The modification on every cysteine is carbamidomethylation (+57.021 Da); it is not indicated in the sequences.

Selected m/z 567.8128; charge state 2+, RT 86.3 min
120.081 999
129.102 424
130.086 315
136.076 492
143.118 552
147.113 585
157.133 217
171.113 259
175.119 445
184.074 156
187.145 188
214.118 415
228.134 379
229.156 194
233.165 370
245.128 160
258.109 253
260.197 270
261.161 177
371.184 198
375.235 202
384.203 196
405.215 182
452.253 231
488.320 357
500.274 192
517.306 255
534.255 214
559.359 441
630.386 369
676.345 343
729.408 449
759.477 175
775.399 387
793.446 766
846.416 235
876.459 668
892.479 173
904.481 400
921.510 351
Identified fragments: y6 = 793.446, y1 = 147.113, imm Y = 136.076, y1-H2O = 129.102, b2 = 214.118, y7-NH3 = 904.481, y5 = 630.386, y7 = 921.510, y1-NH3 = 130.086, y2 = 260.197, y7-H2O++ = 452.253, int(YLQE) = 534.255, y4-NH3 = 500.274, int(QYL) = 405.215
Match: (+43.01)-AVQYLQEIK
Confidence in the match: 75%
Measured neutral mass: 1133.611 Da

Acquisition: The sample originates from Sporothrix sp. For digestion, trypsin was used. Note that the data were acquired on Orbitrap Exploris 480 with HCD fragmentation.